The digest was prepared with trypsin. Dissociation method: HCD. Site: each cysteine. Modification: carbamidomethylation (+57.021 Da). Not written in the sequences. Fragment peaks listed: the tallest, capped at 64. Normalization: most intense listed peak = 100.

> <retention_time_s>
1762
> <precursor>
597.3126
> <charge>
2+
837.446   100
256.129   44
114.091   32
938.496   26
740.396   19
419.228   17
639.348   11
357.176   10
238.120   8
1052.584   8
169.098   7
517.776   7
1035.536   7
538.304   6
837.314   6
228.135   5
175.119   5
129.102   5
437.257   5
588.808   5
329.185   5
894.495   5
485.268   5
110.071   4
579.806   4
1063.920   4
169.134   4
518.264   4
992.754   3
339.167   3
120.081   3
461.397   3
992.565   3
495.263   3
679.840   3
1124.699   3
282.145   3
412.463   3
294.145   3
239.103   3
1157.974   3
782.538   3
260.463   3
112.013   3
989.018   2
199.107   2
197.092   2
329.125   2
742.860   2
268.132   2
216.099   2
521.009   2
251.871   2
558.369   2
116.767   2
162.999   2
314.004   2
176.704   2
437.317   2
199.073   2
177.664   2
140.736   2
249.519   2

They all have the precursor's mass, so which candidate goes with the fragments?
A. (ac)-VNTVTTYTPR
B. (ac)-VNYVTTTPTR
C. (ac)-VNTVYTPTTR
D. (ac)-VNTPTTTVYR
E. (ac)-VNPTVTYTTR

Answer: D

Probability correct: 0.99
Ion assignments: [(175.119, "y1"), (538.304, "y4"), (639.348, "y5"), (740.396, "y6"), (837.446, "y7"), (419.228, "y7²⁺"), (938.496, "y8"), (256.129, "b2"), (357.176, "b3"), (518.264, "y9-NH3²⁺"), (238.120, "b2-H2O"), (239.103, "b2-NH3"), (339.167, "b3-H2O"), (114.091, "a1"), (228.135, "a2"), (329.185, "a3"), (199.107, "int(TP)"), (216.099, "int(NT)")]